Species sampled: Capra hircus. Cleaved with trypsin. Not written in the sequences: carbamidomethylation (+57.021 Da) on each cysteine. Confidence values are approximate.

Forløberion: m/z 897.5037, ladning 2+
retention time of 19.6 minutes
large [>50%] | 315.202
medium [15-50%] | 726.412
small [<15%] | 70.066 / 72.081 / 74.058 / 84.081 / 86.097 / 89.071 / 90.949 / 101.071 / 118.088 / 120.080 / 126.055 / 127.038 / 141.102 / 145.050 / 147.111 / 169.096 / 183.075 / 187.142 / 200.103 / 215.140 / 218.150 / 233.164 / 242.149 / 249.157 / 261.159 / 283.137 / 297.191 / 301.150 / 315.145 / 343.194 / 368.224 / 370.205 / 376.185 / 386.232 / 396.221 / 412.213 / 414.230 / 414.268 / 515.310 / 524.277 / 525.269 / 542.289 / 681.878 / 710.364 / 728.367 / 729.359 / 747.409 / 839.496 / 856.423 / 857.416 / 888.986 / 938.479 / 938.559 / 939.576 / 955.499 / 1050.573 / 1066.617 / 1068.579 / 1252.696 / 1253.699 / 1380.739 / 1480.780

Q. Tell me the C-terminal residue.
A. K, that is, lysine.

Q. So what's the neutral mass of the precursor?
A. The expression (m/z − 1.00728) × 2 evaluates to 1792.993 Da.

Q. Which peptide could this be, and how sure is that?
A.
#1 AQTLQWQVLPNTVPAK - 0.99

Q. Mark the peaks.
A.
70.066  imm P
72.081  imm V
74.058  imm T
84.081  imm K-NH3
86.097  imm L/I
101.071  imm Q
141.102  internal PA-CO
147.111  y1+
169.096  internal PA
183.075  b2-NH3+
187.142  internal TL-CO
200.103  b2+
215.140  internal TL
218.150  y2+
242.149  internal LQ
283.137  b3-H2O+
297.191  y3-H2O+
301.150  b3+
315.145  internal QW
315.202  y3+
343.194  internal QTL
396.221  b4-H2O+
412.213  internal PNTV
414.230  b4+
414.268  y4+
515.310  y5+
524.277  b5-H2O+
525.269  b5-NH3+
542.289  b5+
681.878  y12-H2O++
710.364  b6-H2O+
726.412  y7+
728.367  b6+
747.409  y13++
839.496  y8+
856.423  b7+
888.986  parent-NH3++
938.479  b8-NH3+
938.559  y9+
955.499  b8+
1050.573  b9-H2O+
1066.617  y10+
1068.579  b9+
1252.696  y11+
1253.699  y11+ 13C
1380.739  b12+

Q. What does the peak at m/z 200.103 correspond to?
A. The signal at m/z 200.103 is annotated b2+: the first 2 residues (AQ), charge 1+.

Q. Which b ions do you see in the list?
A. b2, b3, b4, b5, b6, b7, b8, b9 and b12.